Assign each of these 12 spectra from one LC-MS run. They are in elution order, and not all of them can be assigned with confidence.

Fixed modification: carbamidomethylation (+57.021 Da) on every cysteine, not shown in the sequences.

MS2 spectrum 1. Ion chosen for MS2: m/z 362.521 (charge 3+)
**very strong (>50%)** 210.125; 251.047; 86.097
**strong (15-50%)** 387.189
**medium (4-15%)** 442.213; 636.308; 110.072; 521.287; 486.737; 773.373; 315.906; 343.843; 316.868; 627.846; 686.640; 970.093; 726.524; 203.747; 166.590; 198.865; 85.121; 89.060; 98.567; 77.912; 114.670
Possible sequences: {"IAQHDFQAR": "99%"}
Explained intensity: 40%
Backbone bonds with an ion: 4 of 8
Organism: Synechocystis sp.
Fragment assignments:
86.097: imm(L/I)
110.072: imm(H)
387.189: y6^2+
442.213: y7-H2O^2+
486.737: y8^2+
521.287: y4
636.308: y5
773.373: y6

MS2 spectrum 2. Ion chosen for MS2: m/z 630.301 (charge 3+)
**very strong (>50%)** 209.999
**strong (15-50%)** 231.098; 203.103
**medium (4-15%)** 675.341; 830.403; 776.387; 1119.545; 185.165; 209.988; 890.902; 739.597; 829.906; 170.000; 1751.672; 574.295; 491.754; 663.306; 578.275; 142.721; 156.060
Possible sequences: {"TEIMAHSPM[Oxidation]VTTNSPTR": "75%", "TEIM[Oxidation]AHSPMVTTNSPTR": "10%"}
The site of the modification is ambiguous.
Organism: Synechocystis sp.
Fragment assignments (first sequence):
203.103: a2
231.098: b2
574.295: y5
675.341: y6
776.387: y7
829.906: y15^2+
1119.545: y10

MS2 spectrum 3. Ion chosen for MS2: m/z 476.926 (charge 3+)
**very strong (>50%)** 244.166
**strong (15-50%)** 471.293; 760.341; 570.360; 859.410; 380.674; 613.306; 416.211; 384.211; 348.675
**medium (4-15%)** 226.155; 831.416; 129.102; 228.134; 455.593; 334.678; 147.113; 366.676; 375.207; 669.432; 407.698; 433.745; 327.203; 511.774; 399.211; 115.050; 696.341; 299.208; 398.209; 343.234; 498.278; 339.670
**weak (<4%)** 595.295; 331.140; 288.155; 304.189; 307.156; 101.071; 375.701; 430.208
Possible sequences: {"GGQRVDM[Oxidation]VVGAVPK": "99%"}
Explained intensity: 77%
Backbone bonds with an ion: 10 of 13
Organism: Synechocystis sp.
Fragment assignments:
101.071: imm(Q)
115.050: b2
129.102: y1-H2O
147.113: y1
226.155: y2-H2O
228.134: int(VGA)
244.166: y2
307.156: b6^2+
327.203: int(VVGA)
343.234: y3
380.674: b7^2+
399.211: b4
430.208: b8^2+
455.593: precursor-CH4SO^3+
471.293: y5
498.278: b5
570.360: y6
595.295: b6-H2O
613.306: b6
669.432: y7
696.341: b7-CH4SO
760.341: b7
831.416: a8
859.410: b8

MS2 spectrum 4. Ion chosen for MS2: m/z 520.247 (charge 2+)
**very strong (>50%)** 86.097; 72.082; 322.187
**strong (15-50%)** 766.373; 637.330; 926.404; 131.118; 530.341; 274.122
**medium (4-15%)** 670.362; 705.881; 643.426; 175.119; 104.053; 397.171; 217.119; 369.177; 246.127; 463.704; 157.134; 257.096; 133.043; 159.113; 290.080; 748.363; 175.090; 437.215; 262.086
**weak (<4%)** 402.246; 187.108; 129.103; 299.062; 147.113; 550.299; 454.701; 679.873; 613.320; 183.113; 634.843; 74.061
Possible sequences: {"ICESLDFR": "99%"}
Explained intensity: 59%
Backbone bonds with an ion: 7 of 7
Organism: Synechocystis sp.
Fragment assignments:
86.097: imm(L/I)
133.043: imm(C(cam))
175.119: y1
246.127: a2
262.086: int(CE-CO)
274.122: b2
290.080: int(CE)
322.187: y2
437.215: y3
454.701: y7-H2O^2+
463.704: y7^2+
550.299: y4
637.330: y5
748.363: y6-H2O
766.373: y6
926.404: y7

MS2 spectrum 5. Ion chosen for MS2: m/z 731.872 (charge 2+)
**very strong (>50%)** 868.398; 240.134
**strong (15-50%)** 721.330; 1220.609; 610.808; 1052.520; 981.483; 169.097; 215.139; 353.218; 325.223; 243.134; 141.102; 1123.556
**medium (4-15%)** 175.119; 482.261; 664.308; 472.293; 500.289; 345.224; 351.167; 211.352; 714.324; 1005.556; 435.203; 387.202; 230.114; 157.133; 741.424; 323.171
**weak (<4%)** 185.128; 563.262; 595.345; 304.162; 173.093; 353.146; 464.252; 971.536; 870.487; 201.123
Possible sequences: {"IEPAAIFGTQMER": "99%"}
Explained intensity: 87%
Backbone bonds with an ion: 11 of 12
Organism: Synechocystis sp.
Fragment assignments:
141.102: int(PA-CO)
157.133: int(AI-CO)
169.097: int(PA)
175.119: y1
185.128: int(AI)
215.139: a2
230.114: int(TQ)
240.134: int(PAA)
243.134: b2
304.162: y2
353.218: int(PAAI)
435.203: y3
464.252: b5-H2O
482.261: b5
500.289: int(PAAIF)
563.262: y4
595.345: b6
610.808: y11^2+
664.308: y5
721.330: y6
868.398: y7
981.483: y8
1052.520: y9
1123.556: y10
1220.609: y11

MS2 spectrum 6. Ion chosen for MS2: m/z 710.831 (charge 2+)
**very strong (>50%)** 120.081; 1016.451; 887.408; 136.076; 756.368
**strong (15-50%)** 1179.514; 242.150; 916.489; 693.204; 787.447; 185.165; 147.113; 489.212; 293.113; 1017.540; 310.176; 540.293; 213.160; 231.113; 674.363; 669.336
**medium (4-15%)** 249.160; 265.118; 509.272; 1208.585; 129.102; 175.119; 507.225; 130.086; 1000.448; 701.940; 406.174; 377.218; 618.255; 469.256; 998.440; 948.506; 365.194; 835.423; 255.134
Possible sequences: {"AGLYEMSEAFFR": "99%"}
Explained intensity: 56%
Backbone bonds with an ion: 8 of 11
Organism: Synechocystis sp.
Fragment assignments:
120.081: imm(F)
136.076: imm(Y)
175.119: y1
242.150: b3
265.118: int(YE-CO)
293.113: int(YE)
469.256: y3
540.293: y4
669.336: y5
756.368: y6
887.408: y7
998.440: y8-H2O
1016.451: y8
1179.514: y9

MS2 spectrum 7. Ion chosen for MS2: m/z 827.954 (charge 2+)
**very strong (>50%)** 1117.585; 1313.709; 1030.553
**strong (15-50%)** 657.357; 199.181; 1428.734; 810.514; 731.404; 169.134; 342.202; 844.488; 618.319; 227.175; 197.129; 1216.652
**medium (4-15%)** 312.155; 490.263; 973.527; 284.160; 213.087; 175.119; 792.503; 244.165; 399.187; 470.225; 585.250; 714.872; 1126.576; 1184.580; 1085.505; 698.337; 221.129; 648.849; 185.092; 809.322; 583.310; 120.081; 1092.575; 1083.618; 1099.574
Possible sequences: {"LIDPVSGEILQSLDR": "99%"}
Explained intensity: 86%
Backbone bonds with an ion: 11 of 14
Organism: Synechocystis sp.
Fragment assignments:
169.134: int(PV-CO)
175.119: y1
185.092: int(DP-CO)
197.129: int(PV)
199.181: a2
213.087: int(DP)
227.175: b2
284.160: int(PVS)
312.155: int(DPV)
342.202: b3
399.187: int(DPVS)
470.225: int(PVSGE)
490.263: y4
583.310: int(PVSGEI)
618.319: y5
648.849: y12-NH3^2+
657.357: y12^2+
714.872: y13^2+
731.404: y6
844.488: y7
973.527: y8
1030.553: y9
1099.574: y10-H2O
1117.585: y10
1216.652: y11
1313.709: y12
1428.734: y13

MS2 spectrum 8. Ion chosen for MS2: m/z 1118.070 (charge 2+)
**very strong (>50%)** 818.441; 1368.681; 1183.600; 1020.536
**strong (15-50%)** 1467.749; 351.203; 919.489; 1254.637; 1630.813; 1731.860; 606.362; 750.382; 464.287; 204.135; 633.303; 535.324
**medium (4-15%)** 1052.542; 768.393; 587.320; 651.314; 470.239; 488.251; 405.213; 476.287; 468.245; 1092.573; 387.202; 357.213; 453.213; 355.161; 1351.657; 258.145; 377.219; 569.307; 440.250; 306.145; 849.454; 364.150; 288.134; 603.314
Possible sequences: {"VSLGFTYVNAYTTPDAAIFGK": "99%"}
Explained intensity: 86%
Backbone bonds with an ion: 15 of 20
Organism: Synechocystis sp.
Fragment assignments:
204.135: y2
258.145: int(SLG)
288.134: int(GFT-H2O)
306.145: int(GFT)
351.203: y3
355.161: int(PDAA)
357.213: b4
405.213: int(SLGF)
464.287: y4
468.245: int(PDAAI)
535.324: y5
587.320: b6-H2O
606.362: y6
750.382: b7-H2O
768.393: b7
818.441: y8
849.454: b8-H2O
919.489: y9
1020.536: y10
1052.542: b10
1183.600: y11
1254.637: y12
1351.657: y13-NH3
1368.681: y13
1467.749: y14
1630.813: y15
1731.860: y16

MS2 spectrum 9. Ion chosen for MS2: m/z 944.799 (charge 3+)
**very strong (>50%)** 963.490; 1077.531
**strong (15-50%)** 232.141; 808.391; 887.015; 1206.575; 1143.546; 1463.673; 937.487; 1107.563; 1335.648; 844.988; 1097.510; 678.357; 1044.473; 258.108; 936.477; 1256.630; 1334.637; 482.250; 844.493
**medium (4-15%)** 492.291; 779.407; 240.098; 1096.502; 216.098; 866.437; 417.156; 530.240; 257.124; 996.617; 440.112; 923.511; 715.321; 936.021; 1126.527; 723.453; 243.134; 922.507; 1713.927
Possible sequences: {"NAACLGQTLDVLIEQENPSTGEFIGR": "99%"}
Explained intensity: 66%
Backbone bonds with an ion: 17 of 25
Organism: Synechocystis sp.
Fragment assignments:
232.141: y2
240.098: b3-NH3
243.134: int(IE)
257.124: b3
258.108: int(EQ)
417.156: b4
482.250: y9^2+
492.291: y4
530.240: b5
678.357: y6
715.321: b7
779.407: y7
866.437: y8
963.490: y9
1044.473: b10
1077.531: y10
1126.527: b11-NH3
1143.546: b11
1206.575: y11
1256.630: b12
1334.637: y12
1335.648: y12 isotope
1463.673: y13

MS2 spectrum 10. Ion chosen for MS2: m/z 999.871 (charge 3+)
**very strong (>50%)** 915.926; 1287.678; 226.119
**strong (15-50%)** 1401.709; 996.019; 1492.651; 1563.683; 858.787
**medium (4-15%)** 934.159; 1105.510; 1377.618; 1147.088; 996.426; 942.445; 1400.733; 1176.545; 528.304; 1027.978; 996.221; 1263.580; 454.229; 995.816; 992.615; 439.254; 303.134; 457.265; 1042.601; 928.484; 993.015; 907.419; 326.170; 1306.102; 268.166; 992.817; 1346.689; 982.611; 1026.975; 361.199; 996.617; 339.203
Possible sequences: {"VVPQPAIAQQEETWQHLQNLWQILK": "60%"}
Fragment assignments:
1042.601: y8
1147.088: y18^2+
1287.678: y21^2+

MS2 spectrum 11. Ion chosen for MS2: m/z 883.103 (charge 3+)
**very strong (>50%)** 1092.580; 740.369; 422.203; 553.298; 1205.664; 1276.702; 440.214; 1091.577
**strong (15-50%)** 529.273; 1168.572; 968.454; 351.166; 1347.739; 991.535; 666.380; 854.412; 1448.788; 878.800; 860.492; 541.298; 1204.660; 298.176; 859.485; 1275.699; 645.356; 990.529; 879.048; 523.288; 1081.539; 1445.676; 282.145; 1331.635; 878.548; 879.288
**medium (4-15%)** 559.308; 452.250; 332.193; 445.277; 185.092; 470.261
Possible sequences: {"[Gln->pyro-Glu]-QAVSALLFAGNFNYSLNNPNPQER": "99%"}
Explained intensity: 45%
Backbone bonds with an ion: 12 of 23
Organism: Synechocystis sp.
Fragment assignments:
282.145: b3
351.166: b4-H2O
422.203: b5-H2O
440.214: b5
529.273: y4
553.298: b6
666.380: b7
740.369: y6
854.412: y7
968.454: y8
1081.539: y9
1168.572: y10
1331.635: y11
1445.676: y12
Likely interfering peptide: TTLTAAITMTLAELGGAK/2 at m/z 881.98, with y4 332.193, y5 445.277, b6 559.308, y7 645.356, y9 859.485, y10 990.529, y11 1091.577, y12 1204.660, y13 1275.699

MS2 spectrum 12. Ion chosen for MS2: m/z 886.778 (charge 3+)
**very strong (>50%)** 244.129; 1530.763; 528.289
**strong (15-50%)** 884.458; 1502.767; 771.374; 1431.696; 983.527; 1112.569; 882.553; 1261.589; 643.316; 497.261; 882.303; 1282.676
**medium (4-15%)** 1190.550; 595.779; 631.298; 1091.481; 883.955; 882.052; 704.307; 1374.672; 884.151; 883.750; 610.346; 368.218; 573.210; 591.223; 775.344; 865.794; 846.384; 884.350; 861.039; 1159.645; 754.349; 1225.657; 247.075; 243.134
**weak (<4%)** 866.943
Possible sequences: {"MDWSAIAASLTTQGLEVIQDPQQR": "99%"}
Explained intensity: 37%
Backbone bonds with an ion: 13 of 23
Organism: Synechocystis sp.
Fragment assignments:
247.075: b2
528.289: y4
573.210: b5-H2O
591.223: b5
643.316: y5
704.307: b6
754.349: y6-NH3
771.374: y6
775.344: b7
846.384: b8
884.458: y7
983.527: y8
1112.569: y9
1225.657: y10
1282.676: y11

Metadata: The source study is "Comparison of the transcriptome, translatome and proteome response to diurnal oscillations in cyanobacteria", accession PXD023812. Organism: Synechocystis sp. PCC 6803 substr. GT-I. Recorded for this sample: strain: PCC 6803 substrain GT-I; material: cells; medium: BG-11; setting: turbidostat photobioreactor, artificial day-night light regime, 7% CO2. The proteins were cleaved with trypsin. Measured on Q Exactive HF (HCD).